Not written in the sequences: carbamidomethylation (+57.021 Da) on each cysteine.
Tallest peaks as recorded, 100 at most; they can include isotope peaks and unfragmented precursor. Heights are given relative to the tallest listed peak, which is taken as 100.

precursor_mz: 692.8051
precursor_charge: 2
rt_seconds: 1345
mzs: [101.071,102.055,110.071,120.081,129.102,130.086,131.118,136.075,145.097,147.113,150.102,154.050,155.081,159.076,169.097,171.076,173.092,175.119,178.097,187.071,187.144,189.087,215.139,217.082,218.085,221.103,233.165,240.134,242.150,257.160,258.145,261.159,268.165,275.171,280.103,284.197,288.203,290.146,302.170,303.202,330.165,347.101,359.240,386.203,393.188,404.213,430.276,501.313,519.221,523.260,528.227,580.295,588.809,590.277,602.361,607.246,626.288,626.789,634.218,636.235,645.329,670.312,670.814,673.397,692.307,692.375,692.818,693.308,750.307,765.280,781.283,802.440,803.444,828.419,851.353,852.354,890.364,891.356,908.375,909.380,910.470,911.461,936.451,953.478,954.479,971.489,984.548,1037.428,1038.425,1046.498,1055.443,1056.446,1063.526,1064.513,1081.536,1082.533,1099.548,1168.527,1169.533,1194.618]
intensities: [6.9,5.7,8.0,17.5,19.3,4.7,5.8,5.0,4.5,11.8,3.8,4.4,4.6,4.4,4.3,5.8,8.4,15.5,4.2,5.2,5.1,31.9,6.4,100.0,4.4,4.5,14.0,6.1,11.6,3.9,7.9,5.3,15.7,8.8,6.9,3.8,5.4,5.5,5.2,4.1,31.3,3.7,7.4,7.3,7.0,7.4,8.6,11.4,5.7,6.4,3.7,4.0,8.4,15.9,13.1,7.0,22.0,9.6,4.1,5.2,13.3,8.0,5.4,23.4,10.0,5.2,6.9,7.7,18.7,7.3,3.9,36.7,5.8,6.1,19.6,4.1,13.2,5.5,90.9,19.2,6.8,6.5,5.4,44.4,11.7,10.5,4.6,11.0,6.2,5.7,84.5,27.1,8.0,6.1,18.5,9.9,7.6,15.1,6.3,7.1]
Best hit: SEIFGTCGEEQK
P(correct): 0.99
Other candidates: nothing close
Monoisotopic mass: 1383.5976 Da | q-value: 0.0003 | Protein: Microtubule-actin cross-linking factor 1, isoforms 6/7 (MACF1, O94854) | Location: 1863-1874 | Protein's organism: Homo sapiens | Neutral mass: 1383.596 Da
Fragment assignments: {"147.113": "y1+", "275.171": "y2+", "404.213": "y3+", "590.277": "y5+", "750.307": "y6+", "851.353": "y7+", "908.375": "y8+", "1055.443": "y9+", "528.227": "y9++", "1168.527": "y10+", "217.082": "b2+", "330.165": "b3+", "129.102": "y1-H2O+", "130.086": "y1-NH3+", "257.160": "y2-H2O+", "258.145": "y2-NH3+", "386.203": "y3-H2O+", "890.364": "y8-H2O+", "891.356": "y8-NH3+", "1037.428": "y9-H2O+", "519.221": "y9-H2O++", "189.087": "a2+", "302.170": "a3+", "159.076": "internal GT", "187.071": "internal GE", "233.165": "internal IF-CO", "261.159": "internal IF", "347.101": "internal CGE", "101.071": "imm. Q", "102.055": "imm. E", "120.081": "imm. F", "218.085": "b2+ M+1", "852.354": "y7+ M+1", "909.380": "y8+ M+1", "1038.425": "y9-H2O+ M+1", "1056.446": "y9+ M+1", "1169.533": "y10+ M+1"}

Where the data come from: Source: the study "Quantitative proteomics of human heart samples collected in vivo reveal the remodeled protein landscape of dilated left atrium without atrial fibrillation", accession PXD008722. The sample is from Homo sapiens. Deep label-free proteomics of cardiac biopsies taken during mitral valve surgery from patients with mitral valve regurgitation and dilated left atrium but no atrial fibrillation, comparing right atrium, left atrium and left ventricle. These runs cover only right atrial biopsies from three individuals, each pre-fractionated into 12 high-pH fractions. The digesting enzyme was trypsin. MS2 spectra: HCD, acquired on Q Exactive.